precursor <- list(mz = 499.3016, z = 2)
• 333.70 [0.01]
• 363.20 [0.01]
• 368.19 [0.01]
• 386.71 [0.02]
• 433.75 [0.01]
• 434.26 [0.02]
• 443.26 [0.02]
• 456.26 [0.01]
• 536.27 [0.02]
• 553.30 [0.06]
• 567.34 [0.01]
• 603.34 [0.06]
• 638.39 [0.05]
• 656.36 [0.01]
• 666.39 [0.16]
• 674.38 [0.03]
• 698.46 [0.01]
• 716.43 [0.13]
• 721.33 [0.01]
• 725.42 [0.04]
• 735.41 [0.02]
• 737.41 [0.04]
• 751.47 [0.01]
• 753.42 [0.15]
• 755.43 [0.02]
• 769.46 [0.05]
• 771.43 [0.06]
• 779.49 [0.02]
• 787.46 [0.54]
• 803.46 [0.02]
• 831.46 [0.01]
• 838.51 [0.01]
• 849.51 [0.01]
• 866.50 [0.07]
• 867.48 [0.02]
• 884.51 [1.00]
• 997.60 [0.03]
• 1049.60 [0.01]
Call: IPALRDISI
Est. probability: 95%
Formula: C45H80N12O13
Precursor mass error: -8.1 ppm
Share of listed intensity explained: 78%
Bonds covered: 6 of 8
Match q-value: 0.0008
Protein's organism: Homo sapiens
Residues whose order the peaks leave open: R5-D6, I7-S8
Peak annotations:
• 333.70 [0.01] "b6++"
• 363.20 [0.01] "?"
• 368.19 [0.01] "?"
• 386.71 [0.02] "?"
• 433.75 [0.01] "b8++"
• 434.26 [0.02] "?"
• 443.26 [0.02] "?"
• 456.26 [0.01] "int(ALRD)"
• 536.27 [0.02] "?"
• 553.30 [0.06] "int(PALRD)"
• 567.34 [0.01] "?"
• 603.34 [0.06] "y5+"
• 638.39 [0.05] "a6+"
• 656.36 [0.01] "?"
• 666.39 [0.16] "b6+"
• 674.38 [0.03] "?"
• 698.46 [0.01] "?"
• 716.43 [0.13] "y6+"
• 721.33 [0.01] "?"
• 725.42 [0.04] "?"
• 735.41 [0.02] "?"
• 737.41 [0.04] "?"
• 751.47 [0.01] "?"
• 753.42 [0.15] "?"
• 755.43 [0.02] "?"
• 769.46 [0.05] "?"
• 771.43 [0.06] "?"
• 779.49 [0.02] "?"
• 787.46 [0.54] "y7+"
• 803.46 [0.02] "?"
• 831.46 [0.01] "?"
• 838.51 [0.01] "a8+"
• 849.51 [0.01] "?"
• 866.50 [0.07] "b8+"
• 867.48 [0.02] "y8-NH3+"
• 884.51 [1.00] "y8+"
• 997.60 [0.03] "prec+"
• 1049.60 [0.01] "?"

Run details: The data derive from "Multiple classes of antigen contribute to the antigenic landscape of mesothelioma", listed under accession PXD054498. Origin (species): Homo sapiens. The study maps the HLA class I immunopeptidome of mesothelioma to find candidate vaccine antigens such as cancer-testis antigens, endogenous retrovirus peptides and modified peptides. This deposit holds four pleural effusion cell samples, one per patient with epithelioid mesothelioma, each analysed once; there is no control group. Recorded for this sample: material: pleural effusion cells; clinical group: epithelioid malignant pleural mesothelioma; extract: HLA class I peptides (W6/32 immunoprecipitation). The spectra come from peptides that were not subjected to protease digestion. Measurements were performed with Bruker Daltonics timsTOF series as the instrument.